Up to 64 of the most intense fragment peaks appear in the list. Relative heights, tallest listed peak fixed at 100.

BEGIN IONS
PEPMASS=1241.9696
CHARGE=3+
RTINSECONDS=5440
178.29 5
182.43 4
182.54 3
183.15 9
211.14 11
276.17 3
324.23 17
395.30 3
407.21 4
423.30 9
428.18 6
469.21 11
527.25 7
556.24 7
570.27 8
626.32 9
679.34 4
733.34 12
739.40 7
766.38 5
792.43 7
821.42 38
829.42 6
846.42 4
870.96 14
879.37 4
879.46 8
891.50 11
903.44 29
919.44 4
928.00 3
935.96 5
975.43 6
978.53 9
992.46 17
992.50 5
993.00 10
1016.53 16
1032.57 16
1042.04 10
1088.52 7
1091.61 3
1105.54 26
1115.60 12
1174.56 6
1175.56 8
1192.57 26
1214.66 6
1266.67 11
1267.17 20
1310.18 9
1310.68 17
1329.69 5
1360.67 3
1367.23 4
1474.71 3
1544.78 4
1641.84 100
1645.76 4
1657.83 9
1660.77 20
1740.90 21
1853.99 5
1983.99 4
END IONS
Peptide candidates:
* ALMM(+15.99)STNNILSPANGEPIIVPSQDVVLGLYYMTR, 0.60
* ALM(+15.99)MSTNNILSPANGEPIIVPSQDVVLGLYYMTR, 0.40
Taxon: Escherichia coli | Observed mass: 3722.887 Da
Labelled peaks (best match): 1641.84 y14, 821.42 y14^2, 903.44 y7, 1192.57 b11, 1105.54 b10, 1740.90 y15, 1267.17 y23^2 M+1, 1660.77 b16, 1310.68 y24^2 M+1, 992.46 b9, 324.23 PII internal, 1016.53 y8, 1032.57 y18^2, 870.96 y15^2, 1115.60 y9, 733.34 y5, 211.14 PI internal, 1266.67 y23^2, 469.21 PANGE internal, 423.30 PIIV internal, 626.32 PSQDVV internal, 183.15 PI-CO internal, 1310.18 y24^2, 570.27 y4, 1175.56 b11-NH3, 527.25 PSQDV internal, 1088.52 b10-NH3, 1174.56 b11-H2O, 975.43 b9-NH3, 428.18 PSQD internal, 1214.66 y10, 1329.69 y11, 1853.99 y16, 846.42 y6, 1983.99 b19, 1544.78 y13, 879.37 b8, 407.21 y3, 1360.67 b13, 1474.71 b14, 276.17 y2

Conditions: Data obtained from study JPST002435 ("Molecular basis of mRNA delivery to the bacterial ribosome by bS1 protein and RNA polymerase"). Source species: Escherichia coli. The sample: fraction: peptide SEC fraction 5. Peptides were generated by digestion with trypsin. MS instrument: Orbitrap Fusion Lumos | fragmentation: HCD.